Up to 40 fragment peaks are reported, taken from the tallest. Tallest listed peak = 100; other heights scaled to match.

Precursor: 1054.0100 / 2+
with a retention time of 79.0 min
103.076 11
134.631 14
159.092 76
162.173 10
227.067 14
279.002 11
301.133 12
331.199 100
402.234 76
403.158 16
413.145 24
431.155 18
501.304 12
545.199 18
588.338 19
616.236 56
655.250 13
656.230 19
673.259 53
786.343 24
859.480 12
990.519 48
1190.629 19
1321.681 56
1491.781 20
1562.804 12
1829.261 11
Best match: (ac)-DSWNAGIMTVMSALSVAPSK
Certainty: high, 85%
Molecular formula: C91H147N23O30S2 | Theoretical neutral mass: 2106.0126 Da | Precursor error: -3.4 ppm | Intensity explained: 91% | Protein match: MICOS complex subunit MIC13 (MICOS13, Q5XKP0) | Species: Homo sapiens
Fragment matches: 331.20 y3, 402.23 y4, 159.09 Imm-W, 616.24 b5, 1321.68 y13, 673.26 b6, 990.52 y10, 786.34 b7, 413.15 b3-H2O, 1491.78 y15, 588.34 y6, 656.23 b6-NH3, 1190.63 y12, 431.16 b3, 545.20 b4, 403.16 a3, 227.07 b2-H2O, 655.25 b6-H2O, 859.48 y9, 501.30 y5, 1562.80 y16

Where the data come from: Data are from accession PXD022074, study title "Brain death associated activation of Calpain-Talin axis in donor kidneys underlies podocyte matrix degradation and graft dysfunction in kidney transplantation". Biological source: Homo sapiens. Experimental condition: run type: fraction series; material: kidney cortex biopsy, pooled; fraction: gel slice 24. The proteins underwent trypsin digestion. Note that the instrument was Q Exactive HF.